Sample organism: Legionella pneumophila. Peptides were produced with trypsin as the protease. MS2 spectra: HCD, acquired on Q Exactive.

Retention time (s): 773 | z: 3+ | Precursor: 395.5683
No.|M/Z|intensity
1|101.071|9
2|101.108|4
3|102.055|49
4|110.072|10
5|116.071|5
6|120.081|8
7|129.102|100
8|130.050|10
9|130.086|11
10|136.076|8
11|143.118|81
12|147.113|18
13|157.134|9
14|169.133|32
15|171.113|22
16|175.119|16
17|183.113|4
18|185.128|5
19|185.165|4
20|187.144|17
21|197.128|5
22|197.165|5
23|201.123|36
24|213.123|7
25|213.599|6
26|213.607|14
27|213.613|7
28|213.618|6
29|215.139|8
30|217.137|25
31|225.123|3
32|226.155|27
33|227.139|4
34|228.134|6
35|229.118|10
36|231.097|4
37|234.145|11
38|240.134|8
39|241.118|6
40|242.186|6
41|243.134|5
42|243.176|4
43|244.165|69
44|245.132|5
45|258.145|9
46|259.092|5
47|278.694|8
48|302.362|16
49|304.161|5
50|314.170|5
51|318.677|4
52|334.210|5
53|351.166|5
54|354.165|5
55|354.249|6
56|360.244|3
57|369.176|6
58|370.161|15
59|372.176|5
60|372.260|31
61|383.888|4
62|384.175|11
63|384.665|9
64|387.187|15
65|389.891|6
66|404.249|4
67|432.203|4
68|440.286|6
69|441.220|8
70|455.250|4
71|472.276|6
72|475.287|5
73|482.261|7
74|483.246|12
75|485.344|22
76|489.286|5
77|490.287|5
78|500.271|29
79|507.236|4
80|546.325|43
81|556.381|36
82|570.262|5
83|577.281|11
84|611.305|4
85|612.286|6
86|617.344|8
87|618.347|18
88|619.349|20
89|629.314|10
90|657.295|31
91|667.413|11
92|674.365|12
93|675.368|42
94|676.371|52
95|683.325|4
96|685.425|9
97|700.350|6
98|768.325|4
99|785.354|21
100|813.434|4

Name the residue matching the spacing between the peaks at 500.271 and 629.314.
They sit 129.043 apart, and that matches glutamate (E) (residue mass 129.043).

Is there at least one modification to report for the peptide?
No.

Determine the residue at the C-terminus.
Residue: lysine (K).

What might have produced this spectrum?
KEELEALKPK (near certain, 99%)

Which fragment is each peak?
147.11	y1 +K
244.17	y2 +P
372.26	y3 +K
485.34	y4 +L
243.18	y4++
556.38	y5 +A
278.69	y5++
685.43	y6 +E
258.15	b2 +KE
387.19	b3 +E
500.27	b4 +L
629.31	b5 +E
700.35	b6 +A
813.43	b7 +L
129.10	y1-H2O
130.09	y1-NH3
226.16	y2-H2O
227.14	y2-NH3
354.25	y3-H2O
667.41	y6-H2O
334.21	y6-H2O++
240.13	b2-H2O
241.12	b2-NH3
369.18	b3-H2O
370.16	b3-NH3
482.26	b4-H2O
483.25	b4-NH3
611.31	b5-H2O
612.29	b5-NH3
683.33	b6-NH3
101.11	a1
472.28	a4
389.89	p-NH3+++
314.17	internal-LEA
354.17	internal-EEL-H2O
372.18	internal-EEL
102.06	immonium E